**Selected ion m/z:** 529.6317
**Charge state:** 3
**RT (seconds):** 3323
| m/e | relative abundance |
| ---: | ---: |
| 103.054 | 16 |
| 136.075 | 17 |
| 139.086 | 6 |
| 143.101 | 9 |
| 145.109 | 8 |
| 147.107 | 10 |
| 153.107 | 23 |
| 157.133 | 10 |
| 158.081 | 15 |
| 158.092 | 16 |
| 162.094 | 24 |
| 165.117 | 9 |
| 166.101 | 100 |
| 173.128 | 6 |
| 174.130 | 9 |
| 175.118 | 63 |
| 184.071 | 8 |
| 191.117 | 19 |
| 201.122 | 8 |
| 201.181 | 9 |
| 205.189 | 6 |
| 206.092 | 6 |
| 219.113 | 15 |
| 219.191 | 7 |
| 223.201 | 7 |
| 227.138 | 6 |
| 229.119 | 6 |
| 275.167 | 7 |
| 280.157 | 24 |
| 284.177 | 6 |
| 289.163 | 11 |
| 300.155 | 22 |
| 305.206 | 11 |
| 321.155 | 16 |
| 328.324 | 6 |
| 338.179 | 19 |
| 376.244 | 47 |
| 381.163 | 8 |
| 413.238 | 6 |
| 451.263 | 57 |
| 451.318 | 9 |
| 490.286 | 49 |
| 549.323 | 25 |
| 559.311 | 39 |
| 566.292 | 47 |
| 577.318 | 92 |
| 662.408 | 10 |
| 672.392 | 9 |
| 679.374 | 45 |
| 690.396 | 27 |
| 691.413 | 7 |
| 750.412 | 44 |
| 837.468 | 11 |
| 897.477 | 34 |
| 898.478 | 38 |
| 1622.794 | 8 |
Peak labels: 136.075 -> imm(Y); 158.092 -> y1-NH3; 173.128 -> SL-CO internal; 175.118 -> y1; 191.117 -> FA-CO internal; 201.122 -> SL internal; 219.113 -> FA internal; 300.155 -> ALD internal; 321.155 -> y2-NH3; 338.179 -> y2; 376.244 -> b1; 413.238 -> ALDL internal; 451.263 -> y3; 490.286 -> b2; 549.323 -> a3; 559.311 -> b3-H2O; 566.292 -> y4; 577.318 -> b3; 662.408 -> a4; 672.392 -> b4-H2O; 679.374 -> y5; 690.396 -> b4; 750.412 -> y6; 837.468 -> b5; 897.477 -> y7; 898.478 -> y7 iso1
Call: (+304.21)-ANSLFALDLYR (near certain, 99%)
PTMs: an iTRAQ 8-plex tag on the N-terminus
Molecular formula: C66[13C]7H115N18[15N]O20
Precursor mass error: -2.4 ppm
Explained intensity: 67%
Backbone bonds with an ion: 10 of 10
From protein: Leukocyte elastase inhibitor (serpinB1, A0A4D6D1K8)
Protein's organism: Ctenopharyngodon idella
Precursor neutral mass: 1585.873 Da
Order not fixed by the main ion series: none

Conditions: Enzyme: trypsin. Instrument for these spectra: Q Exactive.